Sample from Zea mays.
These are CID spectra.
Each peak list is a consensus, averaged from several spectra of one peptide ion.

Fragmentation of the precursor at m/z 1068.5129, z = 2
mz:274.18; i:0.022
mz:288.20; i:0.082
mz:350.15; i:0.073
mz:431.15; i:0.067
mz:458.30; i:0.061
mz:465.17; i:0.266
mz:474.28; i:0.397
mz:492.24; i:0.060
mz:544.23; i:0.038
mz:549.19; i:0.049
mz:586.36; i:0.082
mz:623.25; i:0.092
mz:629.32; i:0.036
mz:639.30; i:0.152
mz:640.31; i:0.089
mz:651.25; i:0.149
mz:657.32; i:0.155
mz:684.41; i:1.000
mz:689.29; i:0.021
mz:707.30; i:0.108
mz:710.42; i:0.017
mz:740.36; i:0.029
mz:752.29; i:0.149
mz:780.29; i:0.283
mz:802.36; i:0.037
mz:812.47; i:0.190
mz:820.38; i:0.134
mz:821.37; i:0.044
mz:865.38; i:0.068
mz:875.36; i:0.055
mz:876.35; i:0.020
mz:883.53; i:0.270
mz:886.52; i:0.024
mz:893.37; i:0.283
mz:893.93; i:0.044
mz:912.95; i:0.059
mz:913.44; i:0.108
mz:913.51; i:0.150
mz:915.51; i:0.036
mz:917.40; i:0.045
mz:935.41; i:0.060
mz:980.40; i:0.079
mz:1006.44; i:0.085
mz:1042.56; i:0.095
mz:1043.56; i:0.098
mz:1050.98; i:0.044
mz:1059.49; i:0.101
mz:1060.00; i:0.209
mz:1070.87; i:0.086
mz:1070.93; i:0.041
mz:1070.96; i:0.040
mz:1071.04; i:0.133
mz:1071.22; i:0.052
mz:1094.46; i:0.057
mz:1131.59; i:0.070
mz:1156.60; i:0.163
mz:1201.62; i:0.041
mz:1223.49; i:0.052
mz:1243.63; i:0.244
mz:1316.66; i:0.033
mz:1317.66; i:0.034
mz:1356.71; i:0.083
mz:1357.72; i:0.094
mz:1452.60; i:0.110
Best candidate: YWDWELSNETQPIWLR, probability 99%
Mods: none; Elemental formula: C101H138N24O28; Monoisotopic mass: 2135.0112 Da
Labelled peaks:
288.20 → y2
350.15 → b2
431.15 → internal DWE
465.17 → b3
474.28 → y3
544.23 → internal DWEL
623.25 → a4
651.25 → b4
684.41 → y5
752.29 → a5
780.29 → b5
812.47 → y6
865.38 → a6
875.36 → b6-H2O
876.35 → b6-H2O 13C
893.37 → b6
893.93 → y14++
913.51 → y7
980.40 → b7
1042.56 → y8
1043.56 → y8 13C
1059.49 → prec-H2O++
1060.00 → prec-NH3++
1156.60 → y9
1223.49 → b9
1243.63 → y10
1356.71 → y11
1357.72 → y11 13C
1452.60 → b11